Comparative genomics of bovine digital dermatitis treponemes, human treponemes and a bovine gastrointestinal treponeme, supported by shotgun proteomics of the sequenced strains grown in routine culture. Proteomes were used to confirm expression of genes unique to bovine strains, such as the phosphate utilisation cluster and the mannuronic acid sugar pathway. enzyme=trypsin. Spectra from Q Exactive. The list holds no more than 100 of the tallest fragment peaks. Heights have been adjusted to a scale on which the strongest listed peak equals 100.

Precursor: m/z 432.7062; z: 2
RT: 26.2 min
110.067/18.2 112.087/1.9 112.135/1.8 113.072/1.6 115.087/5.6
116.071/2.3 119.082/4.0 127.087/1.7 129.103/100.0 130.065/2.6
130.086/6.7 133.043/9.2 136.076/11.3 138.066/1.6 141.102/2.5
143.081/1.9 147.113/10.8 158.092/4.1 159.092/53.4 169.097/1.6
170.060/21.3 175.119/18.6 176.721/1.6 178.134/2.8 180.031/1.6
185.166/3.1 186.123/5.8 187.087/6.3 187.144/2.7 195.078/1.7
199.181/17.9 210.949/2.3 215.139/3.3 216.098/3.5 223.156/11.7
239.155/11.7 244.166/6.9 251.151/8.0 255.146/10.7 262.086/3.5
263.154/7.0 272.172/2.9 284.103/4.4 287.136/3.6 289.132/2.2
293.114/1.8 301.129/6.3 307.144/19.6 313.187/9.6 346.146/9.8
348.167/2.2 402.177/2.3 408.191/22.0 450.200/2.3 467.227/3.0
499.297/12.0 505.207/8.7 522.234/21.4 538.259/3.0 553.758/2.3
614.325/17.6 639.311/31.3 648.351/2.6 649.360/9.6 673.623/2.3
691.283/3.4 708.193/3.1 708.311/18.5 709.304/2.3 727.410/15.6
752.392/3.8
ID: GVWNTC[Carbamidomethyl]K 0.98
Mods: carbamidomethylation on C6
Elemental formula: C37H57N11O11S
Calculated mass: 863.3960 Da
Share of listed intensity explained: 47%
Cleavages seen: 5 of 6
From protein: 3-oxoacyl-[acyl-carrier protein] reductase (fabG, S6A3A6)
Protein positions: 117-123
Observed mass: 863.398 Da
Identified fragments: 129.103 a2 | 130.086 y1-NH3 | 133.043 C(cam) immonium | 147.113 y1 | 159.092 W immonium | 216.098 internal-NT | 262.086 internal-TC[Carbamidomethyl] | 289.132 y2-H2O | 301.129 internal-WN | 307.144 y2 | 346.146 y5-NH3²⁺ | 402.177 internal-WNT | 408.191 y3 | 505.207 y4-NH3 | 522.234 y4 | 691.283 y5-NH3 | 708.311 y5